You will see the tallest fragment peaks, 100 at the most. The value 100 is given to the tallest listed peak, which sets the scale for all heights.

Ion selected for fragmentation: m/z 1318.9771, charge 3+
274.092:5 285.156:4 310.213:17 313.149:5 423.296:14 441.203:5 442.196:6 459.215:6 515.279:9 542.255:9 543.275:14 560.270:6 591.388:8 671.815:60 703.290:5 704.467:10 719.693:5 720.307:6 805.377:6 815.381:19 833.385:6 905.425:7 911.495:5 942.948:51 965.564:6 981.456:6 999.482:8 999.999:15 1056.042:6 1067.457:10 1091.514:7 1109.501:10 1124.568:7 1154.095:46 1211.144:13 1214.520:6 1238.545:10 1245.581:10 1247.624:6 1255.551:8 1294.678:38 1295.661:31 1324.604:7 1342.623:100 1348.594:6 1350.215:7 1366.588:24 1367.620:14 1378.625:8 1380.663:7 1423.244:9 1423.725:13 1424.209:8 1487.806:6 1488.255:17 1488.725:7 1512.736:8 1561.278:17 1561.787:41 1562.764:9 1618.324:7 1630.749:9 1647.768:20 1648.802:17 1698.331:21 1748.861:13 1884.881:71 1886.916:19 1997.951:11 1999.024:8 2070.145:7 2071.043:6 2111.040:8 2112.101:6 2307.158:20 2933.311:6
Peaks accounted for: 310.213 int LPV; 313.149 b(4)-H2O; 423.296 int LPVL; 441.203 b(5)-H2O; 442.196 b(5)-NH3; 459.215 b(5); 542.255 b(6)-H2O; 543.275 int PTSSGL; 560.270 b(6); 591.388 int PALPVL; 671.815 y(11)^2; 720.307 b(7); 815.381 b(8)-H2O; 833.385 b(8); 905.425 y(7); 942.948 y(17)^2; 999.482 y(18)^2; 1056.042 y(19)^2; 1091.514 y(8); 1109.501 b(10); 1154.095 y(21)^2; 1238.545 b(11); 1245.581 y(10); 1294.678 y(24)^2; 1324.604 y(11)-H2O; 1342.623 y(11); 1350.215 y(25)-H2O^2; 1423.725 y(26)^2; 1488.255 y(27)^2; 1512.736 y(13); 1561.787 y(28)^2; 1618.324 y(29)^2; 1630.749 b(15)-H2O; 1698.331 y(30)^2; 1748.861 y(31)^2; 1884.881 y(17); 1997.951 y(18); 2071.043 b(19); 2111.040 y(19); 2307.158 y(21)
Proposed sequence: SGSVQTC(cam)IFEEQ(deam)PALPVLLPTSSGLPPGWEEKQDEK
Assignment confidence: 85%
Also possible: something else 15%
Mods: carbamidomethylation on C7 and deamidation on Q12; Elemental formula: C175H272N42O60S; Calculated mass: 3953.9245 Da; Bonds covered: 17 of 35; Order not shown by the fragments: S1-Q5, P13-L15, P16-V17, P20-S23, G24-L25, P27-G28, E30-K36

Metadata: The specimen is from Cricetulus griseus. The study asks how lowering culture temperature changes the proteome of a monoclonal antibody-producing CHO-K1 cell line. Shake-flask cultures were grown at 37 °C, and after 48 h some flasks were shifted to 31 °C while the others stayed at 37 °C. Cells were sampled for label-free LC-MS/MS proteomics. The sample: strain: CHO-K1 (monoclonal antibody producing); material: cells; medium: SFM-II; treatment: temperature shift to 31 °C. Proteins were cut into peptides with trypsin. Instrument: Orbitrap Eclipse (fragmentation by HCD).